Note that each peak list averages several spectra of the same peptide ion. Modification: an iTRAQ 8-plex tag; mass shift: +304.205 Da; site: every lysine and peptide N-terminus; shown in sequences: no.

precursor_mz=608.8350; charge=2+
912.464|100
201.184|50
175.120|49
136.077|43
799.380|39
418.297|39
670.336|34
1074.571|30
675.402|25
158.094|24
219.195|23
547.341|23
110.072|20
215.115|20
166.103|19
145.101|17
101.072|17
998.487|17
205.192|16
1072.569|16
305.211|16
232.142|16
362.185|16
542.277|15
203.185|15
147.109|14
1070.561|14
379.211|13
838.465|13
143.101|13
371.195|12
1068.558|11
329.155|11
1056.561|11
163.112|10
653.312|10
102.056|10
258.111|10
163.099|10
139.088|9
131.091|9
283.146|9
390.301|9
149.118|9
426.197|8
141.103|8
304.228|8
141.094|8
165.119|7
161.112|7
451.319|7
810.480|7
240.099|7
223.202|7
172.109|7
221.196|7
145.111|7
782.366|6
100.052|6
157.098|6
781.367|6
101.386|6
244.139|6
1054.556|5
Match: LEQYFGR
Match confidence: 99%
Explained intensity: 43% | Source protein: Small ribosomal subunit protein uS9 (rpsI, P0A7X3) | Residues: 35-41 | Organism: Escherichia coli | Order taken from the database: none
Peak annotations:
912.464|100 "?"
201.184|50 "?"
175.120|49 "y1"
136.077|43 "Imm-Y"
799.380|39 "y6"
418.297|39 "b1"
670.336|34 "y5"
1074.571|30 "?"
675.402|25 "b3"
158.094|24 "y1-NH3"
219.195|23 "?"
547.341|23 "b2"
110.072|20 "?"
215.115|20 "y2-NH3"
166.103|19 "?"
145.101|17 "?"
101.072|17 "Imm-Q"
998.487|17 "?"
205.192|16 "?"
1072.569|16 "?"
305.211|16 "cleaved tag"
232.142|16 "y2"
362.185|16 "y3-NH3"
542.277|15 "y4"
203.185|15 "?"
147.109|14 "?"
1070.561|14 "?"
379.211|13 "y3"
838.465|13 "b4"
143.101|13 "?"
371.195|12 "?"
1068.558|11 "?"
329.155|11 "?"
1056.561|11 "?"
163.112|10 "?"
653.312|10 "y5-NH3"
102.056|10 "Imm-E"
258.111|10 "?"
163.099|10 "?"
139.088|9 "?"
131.091|9 "?"
283.146|9 "?"
390.301|9 "a1"
149.118|9 "?"
426.197|8 "?"
141.103|8 "?"
304.228|8 "?"
141.094|8 "?"
165.119|7 "?"
161.112|7 "?"
451.319|7 "?"
810.480|7 "a4"
240.099|7 "?"
223.202|7 "?"
172.109|7 "?"
221.196|7 "?"
145.111|7 "?"
782.366|6 "?"
100.052|6 "?"
157.098|6 "?"
781.367|6 "y6-H2O"
101.386|6 "?"
244.139|6 "?"
1054.556|5 "?"

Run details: organism=Escherichia coli. The technique used to fragment the peptides was HCD.